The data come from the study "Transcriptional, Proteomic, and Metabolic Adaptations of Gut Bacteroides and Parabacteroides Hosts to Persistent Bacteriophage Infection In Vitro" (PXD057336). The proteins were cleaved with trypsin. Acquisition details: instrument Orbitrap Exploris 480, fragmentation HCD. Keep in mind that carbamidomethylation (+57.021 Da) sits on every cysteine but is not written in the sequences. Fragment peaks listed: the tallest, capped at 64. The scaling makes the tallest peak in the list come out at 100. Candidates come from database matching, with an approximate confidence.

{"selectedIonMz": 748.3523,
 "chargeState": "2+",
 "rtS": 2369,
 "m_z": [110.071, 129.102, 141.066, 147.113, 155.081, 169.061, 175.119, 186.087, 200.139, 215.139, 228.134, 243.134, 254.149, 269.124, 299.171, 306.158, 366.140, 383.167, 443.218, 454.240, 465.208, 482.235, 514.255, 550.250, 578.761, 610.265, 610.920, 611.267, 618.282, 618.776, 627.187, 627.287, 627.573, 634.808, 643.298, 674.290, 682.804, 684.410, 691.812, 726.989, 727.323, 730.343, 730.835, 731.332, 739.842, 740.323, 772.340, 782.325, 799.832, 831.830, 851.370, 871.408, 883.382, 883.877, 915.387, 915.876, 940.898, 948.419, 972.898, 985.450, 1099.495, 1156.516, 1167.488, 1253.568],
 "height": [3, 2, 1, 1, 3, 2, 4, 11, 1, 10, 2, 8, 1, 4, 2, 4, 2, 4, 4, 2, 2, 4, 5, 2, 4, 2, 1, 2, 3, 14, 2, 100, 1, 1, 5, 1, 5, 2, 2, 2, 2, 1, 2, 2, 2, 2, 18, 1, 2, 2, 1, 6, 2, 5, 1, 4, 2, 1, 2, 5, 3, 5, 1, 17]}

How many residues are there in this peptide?
Peptide length = 13 residues.

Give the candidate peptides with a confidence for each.
IEPGNNVEEAHMR
Estimated probability: 0.99

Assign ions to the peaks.
175.119 [y1]; 306.158 [y2]; 443.218 [y3]; 514.255 [y4]; 643.298 [y5]; 772.340 [y6]; 871.408 [y7]; 985.450 [y8]; 1099.495 [y9]; 550.250 [y9(2+)]; 1156.516 [y10]; 578.761 [y10(2+)]; 1253.568 [y11]; 627.287 [y11(2+)]; 691.812 [y12(2+)]; 243.134 [b2]; 618.282 [y11-H2O(2+)]; 618.776 [y11-NH3(2+)]; 682.804 [y12-H2O(2+)]; 215.139 [a2]; 739.842 [parent-NH3(2+)]; 155.081 [int(PG)]; 269.124 [int(PGN)]; 383.167 [int(PGNN)]; 482.235 [int(PGNNV)]; 110.071 [H immonium]

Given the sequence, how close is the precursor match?
The m/z calculates to 748.3515, so the error is +1.0 ppm.

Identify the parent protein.
Peptidase family M49 (BILFYP9_02583, A0A6N2VH02, Bacteroides intestinalis), residues 529 to 541 (not unique: other genes encoding it, 5).

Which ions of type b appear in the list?
b2.